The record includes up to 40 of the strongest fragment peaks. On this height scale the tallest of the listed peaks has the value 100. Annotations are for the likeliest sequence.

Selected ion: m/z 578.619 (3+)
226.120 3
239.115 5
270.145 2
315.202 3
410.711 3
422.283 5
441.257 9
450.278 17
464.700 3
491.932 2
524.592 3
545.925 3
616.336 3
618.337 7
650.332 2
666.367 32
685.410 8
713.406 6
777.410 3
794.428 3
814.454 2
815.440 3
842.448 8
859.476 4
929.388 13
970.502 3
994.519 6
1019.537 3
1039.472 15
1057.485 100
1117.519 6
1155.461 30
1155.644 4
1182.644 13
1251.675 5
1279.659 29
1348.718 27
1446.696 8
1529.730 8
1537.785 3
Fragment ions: 666.367 y5+ | 450.278 b4+ | 441.257 y3+ | 842.448 b8-H3PO4+ | 713.406 b7-H3PO4+ | 422.283 a4+ | 970.502 b9-H3PO4+ | 777.410 y6-NH3+ | 794.428 y6+
Best hit: R[+6.0201]TSVPS[+79.9663]PEQPQPYR[+6.0201]
ID confidence: good, 90%
Monoisotopic mass: 1732.8337 Da; Backbone bonds with an ion: 4 of 13; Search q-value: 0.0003; From protein: DENN domain-containing protein 1A (DENND1A, Q8TEH3); Protein positions: 518-531; Protein's organism: Homo sapiens; Order not shown by the fragments: R1-V4, P5-E8, P10-Q11, P12-R14

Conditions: organism=Homo sapiens. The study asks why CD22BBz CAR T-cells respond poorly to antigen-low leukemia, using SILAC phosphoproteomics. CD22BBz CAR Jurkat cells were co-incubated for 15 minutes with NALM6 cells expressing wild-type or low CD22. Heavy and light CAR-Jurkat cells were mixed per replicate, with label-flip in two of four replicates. Digestion: trypsin. Instrument for these spectra: Q Exactive HF-X. The software merged each recognised isotope cluster into one peak at charge 1.